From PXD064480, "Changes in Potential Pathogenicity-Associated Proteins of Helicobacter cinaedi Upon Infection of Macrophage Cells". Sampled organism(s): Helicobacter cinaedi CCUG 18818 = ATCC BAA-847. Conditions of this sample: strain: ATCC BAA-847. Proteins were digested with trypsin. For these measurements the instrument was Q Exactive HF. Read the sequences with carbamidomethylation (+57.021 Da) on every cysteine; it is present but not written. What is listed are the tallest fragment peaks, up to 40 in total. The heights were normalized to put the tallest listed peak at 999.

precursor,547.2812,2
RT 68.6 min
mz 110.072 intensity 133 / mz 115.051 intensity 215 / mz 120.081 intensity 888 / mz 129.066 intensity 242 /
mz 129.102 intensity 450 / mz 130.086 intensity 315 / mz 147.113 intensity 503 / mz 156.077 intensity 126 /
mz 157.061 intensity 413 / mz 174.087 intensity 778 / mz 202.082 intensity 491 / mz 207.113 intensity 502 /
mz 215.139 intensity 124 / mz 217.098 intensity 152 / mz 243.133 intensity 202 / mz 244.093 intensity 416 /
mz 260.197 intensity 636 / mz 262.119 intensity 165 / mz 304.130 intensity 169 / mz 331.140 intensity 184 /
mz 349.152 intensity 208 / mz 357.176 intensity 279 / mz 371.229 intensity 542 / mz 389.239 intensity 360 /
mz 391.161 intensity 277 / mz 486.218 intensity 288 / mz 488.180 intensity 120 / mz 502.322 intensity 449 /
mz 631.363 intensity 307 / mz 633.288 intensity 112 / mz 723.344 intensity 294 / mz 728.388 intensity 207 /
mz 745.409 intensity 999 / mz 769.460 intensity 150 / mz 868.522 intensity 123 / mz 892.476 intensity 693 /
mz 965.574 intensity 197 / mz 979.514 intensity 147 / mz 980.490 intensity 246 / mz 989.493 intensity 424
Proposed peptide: NSFNEIELK, very strong
Molecular formula: C48H76N12O17 | Monoisotopic mass: 1092.5451 Da | Error: +2.5 ppm | Matched intensity: 73% | Bond coverage: 8 of 8 | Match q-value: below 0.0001 | From protein: Phosphatidylserine decarboxylase (HCBAA847_0360, A0AAI8MHK3) | Species: Helicobacter cinaedi
What each peak is:
mz 110.072 intensity 133 [?] / mz 115.051 intensity 215 [?] / mz 120.081 intensity 888 [imm(F)] / mz 129.066 intensity 242 [?] /
mz 129.102 intensity 450 [y1-H2O] / mz 130.086 intensity 315 [y1-NH3] / mz 147.113 intensity 503 [y1] / mz 156.077 intensity 126 [?] /
mz 157.061 intensity 413 [?] / mz 174.087 intensity 778 [a2] / mz 202.082 intensity 491 [b2] / mz 207.113 intensity 502 [?] /
mz 215.139 intensity 124 [internal-EI-CO] / mz 217.098 intensity 152 [?] / mz 243.133 intensity 202 [internal-EI] / mz 244.093 intensity 416 [internal-NE] /
mz 260.197 intensity 636 [y2] / mz 262.119 intensity 165 [internal-FN] / mz 304.130 intensity 169 [?] / mz 331.140 intensity 184 [b3-H2O] /
mz 349.152 intensity 208 [b3] / mz 357.176 intensity 279 [internal-NEI] / mz 371.229 intensity 542 [y3-H2O] / mz 389.239 intensity 360 [y3] /
mz 391.161 intensity 277 [internal-FNE] / mz 486.218 intensity 288 [internal-NEIE] / mz 488.180 intensity 120 [?] / mz 502.322 intensity 449 [y4] /
mz 631.363 intensity 307 [y5] / mz 633.288 intensity 112 [?] / mz 723.344 intensity 294 [?] / mz 728.388 intensity 207 [y6-NH3] /
mz 745.409 intensity 999 [y6] / mz 769.460 intensity 150 [?] / mz 868.522 intensity 123 [?] / mz 892.476 intensity 693 [y7] /
mz 965.574 intensity 197 [?] / mz 979.514 intensity 147 [y8] / mz 980.490 intensity 246 [?] / mz 989.493 intensity 424 [?]